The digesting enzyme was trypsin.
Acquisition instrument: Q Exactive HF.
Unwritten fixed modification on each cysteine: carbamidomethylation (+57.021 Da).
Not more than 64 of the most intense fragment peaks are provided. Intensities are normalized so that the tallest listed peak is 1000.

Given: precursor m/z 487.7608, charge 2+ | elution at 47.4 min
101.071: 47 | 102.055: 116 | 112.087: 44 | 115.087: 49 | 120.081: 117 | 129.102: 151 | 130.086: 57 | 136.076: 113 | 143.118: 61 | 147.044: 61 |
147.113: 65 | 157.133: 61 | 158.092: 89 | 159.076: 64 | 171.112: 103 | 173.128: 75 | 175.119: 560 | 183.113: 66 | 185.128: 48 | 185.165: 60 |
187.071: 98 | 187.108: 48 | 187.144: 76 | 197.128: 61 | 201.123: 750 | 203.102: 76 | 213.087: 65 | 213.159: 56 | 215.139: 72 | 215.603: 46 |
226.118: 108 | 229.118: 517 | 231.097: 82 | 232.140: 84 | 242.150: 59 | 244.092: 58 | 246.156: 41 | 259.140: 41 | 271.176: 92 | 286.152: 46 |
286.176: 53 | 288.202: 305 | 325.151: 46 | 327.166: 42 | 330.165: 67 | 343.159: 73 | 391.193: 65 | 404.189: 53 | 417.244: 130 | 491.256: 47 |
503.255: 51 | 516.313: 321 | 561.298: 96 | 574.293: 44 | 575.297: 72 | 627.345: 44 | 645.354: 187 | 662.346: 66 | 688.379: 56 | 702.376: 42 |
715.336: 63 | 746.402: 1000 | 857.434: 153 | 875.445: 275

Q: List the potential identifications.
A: VETEVEIR, very high, 99%

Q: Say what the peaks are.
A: 102.06 = Imm-E; 112.09 = Imm-R-NH3; 158.09 = y_1-NH3; 175.12 = y_1; 201.12 = a_2; 203.10 = int(ET-CO); 213.09 = int(ET-H2O); 229.12 = b_2; 231.10 = int(ET); 271.18 = y_2-NH3; 288.20 = y_2; 330.17 = b_3; 417.24 = y_3; 516.31 = y_4; 627.35 = y_5-H2O; 645.35 = y_5; 746.40 = y_6; 857.43 = y_7-H2O; 875.45 = y_7